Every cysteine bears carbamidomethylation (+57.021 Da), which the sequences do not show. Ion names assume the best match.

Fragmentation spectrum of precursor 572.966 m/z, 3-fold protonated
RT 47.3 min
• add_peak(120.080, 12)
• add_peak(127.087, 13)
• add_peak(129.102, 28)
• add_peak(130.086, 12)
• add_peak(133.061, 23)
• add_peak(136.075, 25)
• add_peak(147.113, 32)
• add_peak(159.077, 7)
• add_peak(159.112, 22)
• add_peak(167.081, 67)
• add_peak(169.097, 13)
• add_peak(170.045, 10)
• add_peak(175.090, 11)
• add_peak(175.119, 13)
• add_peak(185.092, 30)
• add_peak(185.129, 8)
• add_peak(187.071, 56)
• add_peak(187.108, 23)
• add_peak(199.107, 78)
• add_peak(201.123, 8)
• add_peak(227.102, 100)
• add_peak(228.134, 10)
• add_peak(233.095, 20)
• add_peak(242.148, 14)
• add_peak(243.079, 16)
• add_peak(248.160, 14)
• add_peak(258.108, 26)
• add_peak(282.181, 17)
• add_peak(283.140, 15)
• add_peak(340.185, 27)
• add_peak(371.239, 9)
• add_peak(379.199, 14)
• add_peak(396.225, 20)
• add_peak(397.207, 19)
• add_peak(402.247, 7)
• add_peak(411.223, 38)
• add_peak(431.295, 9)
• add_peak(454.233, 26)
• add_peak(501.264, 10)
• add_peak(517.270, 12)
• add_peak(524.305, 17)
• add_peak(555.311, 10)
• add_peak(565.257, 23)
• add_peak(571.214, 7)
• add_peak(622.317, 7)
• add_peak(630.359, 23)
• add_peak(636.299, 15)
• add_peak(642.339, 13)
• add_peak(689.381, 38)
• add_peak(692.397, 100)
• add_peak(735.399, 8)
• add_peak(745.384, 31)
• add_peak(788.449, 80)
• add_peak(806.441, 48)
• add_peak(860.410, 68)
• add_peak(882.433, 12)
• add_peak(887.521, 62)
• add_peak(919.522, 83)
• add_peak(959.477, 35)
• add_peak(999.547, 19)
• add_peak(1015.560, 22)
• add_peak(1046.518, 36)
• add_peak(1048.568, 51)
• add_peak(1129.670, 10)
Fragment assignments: 129.102 [y1-H2O] | 130.086 [y1-NH3] | 147.113 [y1] | 233.095 [a2] | 243.079 [b2-H2O] | 431.295 [y4] | 571.214 [b6-H2O] | 689.381 [y6] | 788.449 [y7] | 887.521 [y8] | 1015.560 [y9]
Suggested sequence: EMGEAALQVVEEGKVK [very likely, 90%]
Calculated mass: 1715.8764 Da; Explained intensity: 19%; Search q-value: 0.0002; Protein: Valine--tRNA ligase, mitochondrial (SMACR_05409, A0A8S8ZMW2); Protein's organism: Sordaria macrospora
Further peaks fit a co-eluting peptide: VSVDDLDNLR (2+, m/z 573.29): 175.119 [y1] | 187.108 [b2] | 402.247 [y3] | 517.270 [y4] | 630.359 [y5] | 745.384 [y6] | 860.410 [y7] | 959.477 [y8]

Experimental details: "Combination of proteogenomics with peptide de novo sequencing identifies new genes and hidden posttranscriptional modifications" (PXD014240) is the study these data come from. Source organism: Sordaria macrospora. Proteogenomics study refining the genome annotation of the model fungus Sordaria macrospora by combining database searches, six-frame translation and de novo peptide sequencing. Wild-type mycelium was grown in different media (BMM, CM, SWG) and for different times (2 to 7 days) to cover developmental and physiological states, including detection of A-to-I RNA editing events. Sample details: strain: R19027 (wild type); genotype: wild type; genome: PRJNA391581; material: mycelium; time: 7 days; medium: BMM liquid medium; method: trypsin digestion, pH 8. The digestion used trypsin.